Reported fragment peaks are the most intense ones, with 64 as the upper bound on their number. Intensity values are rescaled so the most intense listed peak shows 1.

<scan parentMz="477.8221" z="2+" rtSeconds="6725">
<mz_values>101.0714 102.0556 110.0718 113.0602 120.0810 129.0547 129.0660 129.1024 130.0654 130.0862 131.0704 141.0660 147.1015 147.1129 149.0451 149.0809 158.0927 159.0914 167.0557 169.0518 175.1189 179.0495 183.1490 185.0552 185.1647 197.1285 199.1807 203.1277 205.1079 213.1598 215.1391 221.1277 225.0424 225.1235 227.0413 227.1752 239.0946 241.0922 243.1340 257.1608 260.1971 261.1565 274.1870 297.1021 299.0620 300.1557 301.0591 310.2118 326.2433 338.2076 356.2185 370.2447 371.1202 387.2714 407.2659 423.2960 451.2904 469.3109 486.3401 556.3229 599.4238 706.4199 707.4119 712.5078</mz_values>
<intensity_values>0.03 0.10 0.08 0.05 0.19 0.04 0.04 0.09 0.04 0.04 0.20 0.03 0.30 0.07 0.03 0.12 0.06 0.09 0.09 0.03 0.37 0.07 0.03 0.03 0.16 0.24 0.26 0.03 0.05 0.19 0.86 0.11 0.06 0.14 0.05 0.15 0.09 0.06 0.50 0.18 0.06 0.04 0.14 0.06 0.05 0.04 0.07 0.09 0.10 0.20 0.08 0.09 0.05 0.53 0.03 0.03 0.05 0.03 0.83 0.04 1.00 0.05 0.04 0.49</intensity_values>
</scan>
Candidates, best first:
  ELILVIVR [almost certain, 99%]
Chemical formula: C45H83N11O11
Calculated monoisotopic mass: 953.6274 Da
Mass error: +2.4 ppm
Intensity explained: 68%
Bond coverage: 6 of 7
Neutral mass: 953.630 Da
Residues whose order the peaks leave open: E1-L2
Peak annotations: 175.12 = y1; 274.19 = y2; 387.27 = y3; 486.34 = y4; 599.42 = y5; 712.51 = y6; 243.13 = b2; 356.22 = b3; 158.09 = y1-17; 257.16 = y2-17; 370.24 = y3-17; 225.12 = b2-18; 338.21 = b3-18; 451.29 = b4-18; 102.06 = a1; 215.14 = a2; 185.16 = internal LV-28; 199.18 = internal LI-28; 213.16 = internal LV; 227.18 = internal LI; 326.24 = internal ILV

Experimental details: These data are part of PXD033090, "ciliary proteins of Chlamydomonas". Organism of origin: Chlamydomonas reinhardtii. The sample: strain: 21gr (CC-1690, mt+); genotype: wild type; material: cilia. Digested with trypsin. Fragmentation: HCD; instrument: Q Exactive HF.